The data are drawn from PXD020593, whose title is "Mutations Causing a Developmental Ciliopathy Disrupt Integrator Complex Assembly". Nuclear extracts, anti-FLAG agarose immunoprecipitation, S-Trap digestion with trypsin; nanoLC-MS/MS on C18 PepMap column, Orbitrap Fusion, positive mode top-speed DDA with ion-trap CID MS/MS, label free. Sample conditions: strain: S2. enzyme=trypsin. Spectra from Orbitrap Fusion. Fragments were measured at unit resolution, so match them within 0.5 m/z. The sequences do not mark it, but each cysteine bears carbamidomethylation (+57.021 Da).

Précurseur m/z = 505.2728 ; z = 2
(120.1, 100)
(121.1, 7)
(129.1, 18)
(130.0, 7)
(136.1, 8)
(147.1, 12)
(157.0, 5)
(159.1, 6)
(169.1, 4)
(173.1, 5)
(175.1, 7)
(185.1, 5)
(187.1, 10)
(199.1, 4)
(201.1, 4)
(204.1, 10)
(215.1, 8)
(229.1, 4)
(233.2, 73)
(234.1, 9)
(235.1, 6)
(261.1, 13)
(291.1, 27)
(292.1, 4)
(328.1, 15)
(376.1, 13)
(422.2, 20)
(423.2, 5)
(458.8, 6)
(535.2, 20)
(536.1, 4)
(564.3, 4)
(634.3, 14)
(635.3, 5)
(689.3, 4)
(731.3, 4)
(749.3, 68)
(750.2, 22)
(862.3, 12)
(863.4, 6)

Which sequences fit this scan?
FLDVLMSGK - 99%

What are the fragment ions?
233.2 a2, 749.3 y7, 291.1 y3, 750.2 y7 isotope, 535.2 y5, 422.2 y4, 129.1 y1-H2O, 634.3 y6, 261.1 b2, 376.1 b3, 862.3 y8, 147.1 y1, 204.1 y2, 187.1 y2-NH3, 863.4 b8, 423.2 y4 isotope, 635.3 y6 isotope, 536.1 y5 isotope, 731.3 y7-H2O

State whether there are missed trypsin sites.
None present.

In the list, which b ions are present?
b2, b3 and b8.

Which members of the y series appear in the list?
y1, y2, y3, y4, y5, y6, y7 and y8.

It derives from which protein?
RRP15-like protein (CG3817, Q9VFE6, Drosophila melanogaster), residues 193 to 201 (shared; other genes: 1).